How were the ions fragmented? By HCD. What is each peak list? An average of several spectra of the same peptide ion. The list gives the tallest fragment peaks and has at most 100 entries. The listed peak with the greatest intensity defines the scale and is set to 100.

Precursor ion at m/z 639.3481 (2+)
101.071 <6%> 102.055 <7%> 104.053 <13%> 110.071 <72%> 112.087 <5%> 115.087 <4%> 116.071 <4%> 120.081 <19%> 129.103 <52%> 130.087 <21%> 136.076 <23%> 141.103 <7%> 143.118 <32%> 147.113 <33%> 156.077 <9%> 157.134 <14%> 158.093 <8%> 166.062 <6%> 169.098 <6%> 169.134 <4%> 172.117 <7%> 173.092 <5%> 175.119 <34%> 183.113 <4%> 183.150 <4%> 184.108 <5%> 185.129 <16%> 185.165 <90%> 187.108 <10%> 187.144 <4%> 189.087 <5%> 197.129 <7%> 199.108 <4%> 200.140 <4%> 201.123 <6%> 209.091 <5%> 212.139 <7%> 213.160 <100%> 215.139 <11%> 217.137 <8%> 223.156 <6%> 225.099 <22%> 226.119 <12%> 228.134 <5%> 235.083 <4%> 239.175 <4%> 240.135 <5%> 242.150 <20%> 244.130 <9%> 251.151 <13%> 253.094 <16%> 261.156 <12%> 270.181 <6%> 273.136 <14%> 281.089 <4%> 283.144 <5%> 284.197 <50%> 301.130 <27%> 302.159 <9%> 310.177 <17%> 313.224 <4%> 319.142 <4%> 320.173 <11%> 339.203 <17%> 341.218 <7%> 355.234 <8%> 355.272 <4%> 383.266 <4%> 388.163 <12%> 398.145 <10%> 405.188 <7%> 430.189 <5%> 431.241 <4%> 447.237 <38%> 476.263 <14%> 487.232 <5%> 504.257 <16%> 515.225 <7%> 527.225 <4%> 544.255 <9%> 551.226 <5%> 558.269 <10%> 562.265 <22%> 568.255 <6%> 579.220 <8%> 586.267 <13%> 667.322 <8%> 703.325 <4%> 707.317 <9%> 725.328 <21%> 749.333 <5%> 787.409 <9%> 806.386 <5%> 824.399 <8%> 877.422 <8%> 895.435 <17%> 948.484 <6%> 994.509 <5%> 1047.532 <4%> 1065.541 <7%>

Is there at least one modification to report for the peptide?
Yes, list deamidation on N8.

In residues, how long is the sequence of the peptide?
Length: 11 residues.

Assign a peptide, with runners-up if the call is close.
{"VLAVAVYN(+0.98)HYK": 0.99}

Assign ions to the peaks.
147.11 -> y1, 310.18 -> y2, 447.24 -> y3, 562.27 -> y4, 725.33 -> y5, 824.40 -> y6, 895.44 -> y7, 994.51 -> y8, 1065.54 -> y9, 213.16 -> b2, 284.20 -> b3, 383.27 -> b4, 129.10 -> y1-H2O, 130.09 -> y1-NH3, 544.26 -> y4-H2O, 185.17 -> a2, 355.27 -> a4, 157.13 -> LA-CO internal, 185.13 -> LA internal, 225.10 -> N(+0.98)H-CO internal, 242.15 -> AVA internal, 253.09 -> N(+0.98)H internal, 270.18 -> VAV internal, 273.14 -> HY-CO internal, 301.13 -> HY internal, 341.22 -> AVAV internal, 355.23 -> LAVA internal, 515.23 -> VYN(+0.98)H internal, 579.22 -> YN(+0.98)HY internal, 110.07 -> imm. H, 136.08 -> imm. Y

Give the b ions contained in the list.
b2, b3 and b4.